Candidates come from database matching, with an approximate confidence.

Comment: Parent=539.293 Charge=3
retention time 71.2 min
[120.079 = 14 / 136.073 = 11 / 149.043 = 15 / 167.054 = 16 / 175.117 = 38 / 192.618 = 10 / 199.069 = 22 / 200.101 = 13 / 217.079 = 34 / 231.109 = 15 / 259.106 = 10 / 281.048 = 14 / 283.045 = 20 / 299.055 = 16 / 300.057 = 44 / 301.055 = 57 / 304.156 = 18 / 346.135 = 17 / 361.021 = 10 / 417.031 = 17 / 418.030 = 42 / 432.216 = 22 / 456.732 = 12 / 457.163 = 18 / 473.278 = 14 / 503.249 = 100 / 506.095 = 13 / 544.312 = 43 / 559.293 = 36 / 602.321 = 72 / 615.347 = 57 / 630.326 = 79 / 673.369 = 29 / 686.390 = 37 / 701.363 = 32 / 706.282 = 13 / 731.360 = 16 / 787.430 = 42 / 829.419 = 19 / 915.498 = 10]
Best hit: RGTPFAAQTAAANAIR (secure)
Modified residues: none
Matched intensity: 41%
Measured neutral mass: 1614.857 Da
What each peak is: 630.326 -> b6, 615.347 -> y6, 544.312 -> y5, 787.430 -> y8, 175.117 -> y1, 686.390 -> y7, 559.293 -> b5, 701.363 -> b7, 673.369 -> a7, 829.419 -> b8, 120.079 -> immonium F, 473.278 -> y4, 456.732 -> b9-18^2, 915.498 -> y9

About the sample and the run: The study identifies Nicotiana benthamiana proteins that bind RNA fragments or signal sequences involved in selective small-RNA accumulation. RNA baits were used to trap interacting proteins, which were then identified by LC-MS/MS. Recorded for this sample: organism: Nicotiana benthamiana. Proteolysis: trypsin. MS instrument: Orbitrap Exploris 480 | fragmentation: HCD.